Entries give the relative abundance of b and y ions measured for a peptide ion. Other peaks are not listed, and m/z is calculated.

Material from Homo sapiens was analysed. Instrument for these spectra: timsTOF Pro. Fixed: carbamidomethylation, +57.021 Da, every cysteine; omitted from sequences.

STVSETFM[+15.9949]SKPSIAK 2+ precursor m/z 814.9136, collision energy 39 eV
288.155 324 b3
375.187 240 b4
504.230 149 b5
515.319 999 y5
605.278 182 b6
643.414 428 y6
730.446 564 y7
877.481 260 y8
899.382 260 b8
986.414 221 b9
1024.550 266 y9
1114.509 156 b10
1125.597 272 y10
1254.640 331 y11
1298.593 136 b12
1341.672 136 y12

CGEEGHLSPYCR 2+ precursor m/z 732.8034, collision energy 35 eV
335.150 919 y2
347.102 856 b3
595.266 507 y4
670.225 999 b6
682.298 396 y5
783.309 809 b7
795.382 824 y6
870.341 809 b8
989.462 349 y8
1118.505 349 y9

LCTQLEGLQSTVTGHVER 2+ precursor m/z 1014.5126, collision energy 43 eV
274.122 621 b2
304.162 865 y2
403.230 792 y3
503.228 451 b4
540.289 743 y4
597.310 597 y5
616.312 378 b5
698.358 487 y6
745.355 451 b6
797.426 828 y7
802.376 999 b7
898.474 634 y8
915.460 573 b8
985.506 134 y9
1043.519 402 b9
1113.565 366 y10
1231.599 122 b11
1283.670 597 y12
1412.713 816 y13
1525.797 317 y14

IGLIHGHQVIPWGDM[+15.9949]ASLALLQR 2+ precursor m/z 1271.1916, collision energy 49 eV
534.340 567 b5
591.361 783 b6
728.420 783 b7
856.479 648 b8
1018.571 999 y9
1068.631 729 b10

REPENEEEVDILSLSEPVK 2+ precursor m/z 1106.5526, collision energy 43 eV
512.246 356 b4
559.309 559 y5
759.425 745 y7
872.509 474 y8
884.374 948 b7
1112.485 542 b9
1340.596 999 b11

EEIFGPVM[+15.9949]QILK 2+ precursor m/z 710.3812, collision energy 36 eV
259.092 999 b2
260.197 469 y2
372.177 289 b3
373.281 398 y3
501.340 251 y4
519.245 412 b4
576.266 147 b5
648.375 360 y5
747.443 402 y6
844.496 895 y7
901.518 473 y8
1048.586 398 y9
1161.670 227 y10
1273.650 128 b11

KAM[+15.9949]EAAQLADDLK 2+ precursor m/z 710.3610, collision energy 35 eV
260.197 999 y2
375.224 176 y3
476.217 184 b4
490.251 551 y4
547.254 375 b5
561.288 323 y5
618.292 720 b6
674.372 309 y6
746.350 287 b7
802.430 316 y7
859.434 147 b8
873.468 103 y8
944.505 162 y9
1045.498 426 b10
1073.547 147 y10
1160.525 169 b11
1273.609 81 b12
1291.620 162 y12

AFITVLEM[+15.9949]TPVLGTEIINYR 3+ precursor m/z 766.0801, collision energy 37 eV
219.113 319 b2
332.197 319 b3
338.182 337 y2
433.245 887 b4
452.225 538 y3
532.313 136 b5
539.798 207 y9²⁺
565.309 893 y4
637.859 420 y11²⁺
645.397 213 b6
678.393 644 y5
688.383 296 y12²⁺
774.440 532 b7
807.436 887 y6
908.484 372 y7
921.475 130 b8
932.498 230 y16²⁺
965.505 999 y8
1022.523 171 b9
1078.589 160 y9
1274.710 355 y11

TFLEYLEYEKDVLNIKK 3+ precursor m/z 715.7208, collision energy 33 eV
249.123 711 b2
275.208 335 y2
362.207 691 b3
388.292 442 y3
479.308 496 y8²⁺
491.250 275 b4
502.335 201 y4
615.419 670 y5
625.361 677 y10²⁺
654.313 335 b5
689.882 409 y11²⁺
714.487 67 y6
716.338 228 b11²⁺
746.424 355 y12²⁺
765.872 67 b12²⁺
767.397 208 b6
827.956 684 y13²⁺
829.514 309 y7
879.435 329 b14²⁺
892.477 999 y14²⁺
896.440 409 b7
949.019 865 y15²⁺
957.609 342 y8
1022.554 422 y16²⁺
1086.652 67 y9
1249.715 382 y10
1491.842 194 y12

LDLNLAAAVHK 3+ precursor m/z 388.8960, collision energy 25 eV
229.118 785 b2
284.172 999 y2
342.202 623 b3
383.240 222 y3
454.277 196 y4
456.245 196 b4
525.314 606 y5
569.329 324 b5
596.352 435 y6
709.436 452 y7
823.478 316 y8

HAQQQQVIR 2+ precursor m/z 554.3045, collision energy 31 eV
288.203 469 y2
465.220 641 b4
515.330 481 y4
593.279 123 b5
643.389 679 y5
721.338 407 b6
771.447 395 y6
820.406 801 b7
899.506 419 y7
970.543 999 y8

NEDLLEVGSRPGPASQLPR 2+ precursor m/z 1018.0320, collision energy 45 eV
272.172 425 y2
472.204 999 b4
585.288 649 b5
600.346 137 y5
813.399 637 b7
922.510 512 y9
1113.553 400 b10

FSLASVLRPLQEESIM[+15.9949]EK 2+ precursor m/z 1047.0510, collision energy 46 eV
348.192 999 b3
419.229 337 b4
423.191 843 y3
536.275 532 y4
605.329 493 b6
623.307 636 y5
718.413 260 b7
874.515 480 b8
1212.710 519 b11

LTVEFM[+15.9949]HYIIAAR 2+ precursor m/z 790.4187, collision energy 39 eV
215.139 964 b2
314.207 705 b3
317.193 270 y3
430.277 999 y4
443.250 729 b4
543.361 670 y5
590.318 317 b5
706.425 976 y6
737.354 635 b6
843.484 917 y7
874.413 870 b7
990.519 388 y8
1037.476 576 b8
1137.587 364 y9
1150.560 576 b9
1263.644 705 b10
1266.630 564 y10